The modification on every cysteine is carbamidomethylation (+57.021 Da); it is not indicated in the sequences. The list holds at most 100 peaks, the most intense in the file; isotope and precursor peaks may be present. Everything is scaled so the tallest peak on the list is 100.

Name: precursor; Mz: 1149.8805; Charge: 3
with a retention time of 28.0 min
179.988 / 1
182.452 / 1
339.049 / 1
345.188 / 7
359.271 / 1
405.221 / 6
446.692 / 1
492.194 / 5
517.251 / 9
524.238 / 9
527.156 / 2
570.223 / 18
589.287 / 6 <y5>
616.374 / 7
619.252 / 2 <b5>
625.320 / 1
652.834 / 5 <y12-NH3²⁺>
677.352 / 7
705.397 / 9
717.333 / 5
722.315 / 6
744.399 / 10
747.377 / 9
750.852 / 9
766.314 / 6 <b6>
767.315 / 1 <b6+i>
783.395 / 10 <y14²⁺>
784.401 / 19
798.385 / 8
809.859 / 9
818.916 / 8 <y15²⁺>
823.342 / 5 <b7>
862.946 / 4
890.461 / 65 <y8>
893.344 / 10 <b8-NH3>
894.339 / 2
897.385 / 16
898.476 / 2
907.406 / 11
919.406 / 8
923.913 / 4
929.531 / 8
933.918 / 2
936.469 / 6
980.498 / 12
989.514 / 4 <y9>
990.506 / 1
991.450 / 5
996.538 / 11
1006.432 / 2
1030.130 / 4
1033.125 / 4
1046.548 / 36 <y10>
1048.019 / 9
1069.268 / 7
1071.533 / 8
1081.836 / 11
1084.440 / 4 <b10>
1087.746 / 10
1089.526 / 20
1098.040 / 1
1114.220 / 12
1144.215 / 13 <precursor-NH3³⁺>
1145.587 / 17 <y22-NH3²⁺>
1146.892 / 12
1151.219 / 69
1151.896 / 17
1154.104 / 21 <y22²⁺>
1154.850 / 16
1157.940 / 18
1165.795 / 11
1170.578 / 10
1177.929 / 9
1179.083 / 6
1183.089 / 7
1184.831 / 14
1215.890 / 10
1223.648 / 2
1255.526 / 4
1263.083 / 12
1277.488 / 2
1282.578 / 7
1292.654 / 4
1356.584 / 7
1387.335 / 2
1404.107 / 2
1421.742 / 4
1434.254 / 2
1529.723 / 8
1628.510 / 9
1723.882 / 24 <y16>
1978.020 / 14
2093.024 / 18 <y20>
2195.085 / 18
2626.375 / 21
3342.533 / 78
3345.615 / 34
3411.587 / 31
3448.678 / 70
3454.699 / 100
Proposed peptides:
1. NDNFQFGSSSGLTNPASSAPFQFGVSTLGQQEK	probable
Modified residues: none
Chemical formula: C150H223N41O53
Precursor mass error: +5.3 ppm
Matched intensity: 21%
Backbone bonds with an ion: 13 of 32
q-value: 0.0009
Protein match: Nuclear pore complex protein Nup153 (Nup153, E9Q3G8)
Location: 967-999
Species: Mus musculus
Order taken from the database: N1-Q5, L12-T13, N14-S17, P20-F23, S26-L28, G29-K33

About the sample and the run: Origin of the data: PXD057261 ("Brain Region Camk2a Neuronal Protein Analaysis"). The analysed material came from Mus musculus. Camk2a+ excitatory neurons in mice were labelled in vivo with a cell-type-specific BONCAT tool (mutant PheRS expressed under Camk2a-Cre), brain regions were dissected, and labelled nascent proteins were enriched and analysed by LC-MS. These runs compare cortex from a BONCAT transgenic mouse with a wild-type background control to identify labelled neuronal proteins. Conditions of this sample: extract: BONCAT-labelled protein enrichment (DBCO beads). Enzymatic digestion was performed using trypsin. Measured on timsTOF Pro.